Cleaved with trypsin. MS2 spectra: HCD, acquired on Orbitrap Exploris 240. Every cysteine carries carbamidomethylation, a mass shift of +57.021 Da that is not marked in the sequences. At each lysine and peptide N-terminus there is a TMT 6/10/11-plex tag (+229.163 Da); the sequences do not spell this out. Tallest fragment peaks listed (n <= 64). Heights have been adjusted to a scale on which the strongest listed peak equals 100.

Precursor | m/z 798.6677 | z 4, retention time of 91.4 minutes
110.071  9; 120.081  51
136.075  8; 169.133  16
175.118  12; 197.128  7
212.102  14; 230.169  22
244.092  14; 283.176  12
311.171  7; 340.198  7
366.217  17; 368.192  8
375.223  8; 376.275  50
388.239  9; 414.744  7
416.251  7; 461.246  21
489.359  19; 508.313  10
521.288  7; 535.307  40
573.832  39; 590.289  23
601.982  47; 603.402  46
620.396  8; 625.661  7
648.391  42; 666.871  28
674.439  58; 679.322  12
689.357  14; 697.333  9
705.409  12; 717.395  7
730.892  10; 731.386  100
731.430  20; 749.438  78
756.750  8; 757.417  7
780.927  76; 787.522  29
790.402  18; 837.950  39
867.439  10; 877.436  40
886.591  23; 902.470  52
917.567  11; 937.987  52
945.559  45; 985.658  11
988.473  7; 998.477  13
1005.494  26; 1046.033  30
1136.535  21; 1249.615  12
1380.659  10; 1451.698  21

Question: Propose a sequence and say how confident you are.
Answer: ASFITPVPGGVGPMTVAMLMQSTVESAQR (confident, 99%)

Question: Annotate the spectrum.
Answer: 120.08 imm F, 175.12 y1, 212.10 int. PGG, 230.17 cleaved tag, 311.17 int. VPGG, 368.19 int. PGGVG, 388.24 b2, 461.25 y4, 535.31 b3, 590.29 y5, 620.40 a4, 648.39 b4, 689.36 y6, 731.43 b5-H2O, 749.44 b5, 790.40 y7, 877.44 y8, 917.57 a7, 945.56 b7, 988.47 y9-NH3, 1005.49 y9, 1136.54 y10, 1249.62 y11, 1380.66 y12, 1451.70 y13
Probable co-eluting peptide: KEDIAMWEVNEAFSVVVLANIK [z=4] - 376.28 y1, 489.36 y2, 603.40 y3, 674.44 y4, 787.52 y5, 886.59 y6, 985.66 y7